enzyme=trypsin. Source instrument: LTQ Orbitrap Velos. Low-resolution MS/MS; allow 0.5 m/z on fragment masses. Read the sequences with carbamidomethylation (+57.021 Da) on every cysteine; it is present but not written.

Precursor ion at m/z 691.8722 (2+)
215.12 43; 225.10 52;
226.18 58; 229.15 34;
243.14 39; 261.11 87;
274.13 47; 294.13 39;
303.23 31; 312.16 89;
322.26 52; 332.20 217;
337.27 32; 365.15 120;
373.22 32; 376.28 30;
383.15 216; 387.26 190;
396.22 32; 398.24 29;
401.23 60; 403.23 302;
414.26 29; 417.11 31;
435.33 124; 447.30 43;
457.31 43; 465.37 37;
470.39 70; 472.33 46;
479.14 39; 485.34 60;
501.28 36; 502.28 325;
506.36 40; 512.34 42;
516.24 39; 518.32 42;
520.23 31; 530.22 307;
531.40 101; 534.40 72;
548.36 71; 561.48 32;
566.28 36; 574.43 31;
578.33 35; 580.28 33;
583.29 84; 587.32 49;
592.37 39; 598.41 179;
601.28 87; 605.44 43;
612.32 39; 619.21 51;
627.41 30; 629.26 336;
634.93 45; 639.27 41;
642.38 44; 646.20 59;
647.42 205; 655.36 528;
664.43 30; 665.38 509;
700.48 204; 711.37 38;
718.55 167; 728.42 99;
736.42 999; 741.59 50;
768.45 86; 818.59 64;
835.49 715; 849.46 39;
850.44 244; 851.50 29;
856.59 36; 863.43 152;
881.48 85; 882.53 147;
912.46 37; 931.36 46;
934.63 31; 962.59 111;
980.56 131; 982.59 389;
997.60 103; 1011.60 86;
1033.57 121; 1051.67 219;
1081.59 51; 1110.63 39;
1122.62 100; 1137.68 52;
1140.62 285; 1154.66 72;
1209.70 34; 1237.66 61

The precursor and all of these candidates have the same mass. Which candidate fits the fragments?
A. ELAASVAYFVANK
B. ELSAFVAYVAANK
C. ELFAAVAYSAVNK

It's B: ELSAFVAYVAANK.

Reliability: 99%
Labelled peaks: 261.11 y2, 332.20 y3, 403.23 y4, 502.28 y5, 665.38 y6, 736.42 y7, 835.49 y8, 982.59 y9, 1140.62 y11, 627.41 y12²⁺, 401.23 b4, 548.36 b5, 647.42 b6, 718.55 b7, 881.48 b8, 980.56 b9, 1051.67 b10, 1122.62 b11, 485.34 y5-NH3, 225.10 b2-H2O, 312.16 b3-H2O, 383.15 b4-H2O, 530.22 b5-H2O, 629.26 b6-H2O, 700.48 b7-H2O, 863.43 b8-H2O, 962.59 b9-H2O, 1033.57 b10-H2O, 215.12 a2, 373.22 a4, 520.23 a5, 531.40 b5-H2O M+1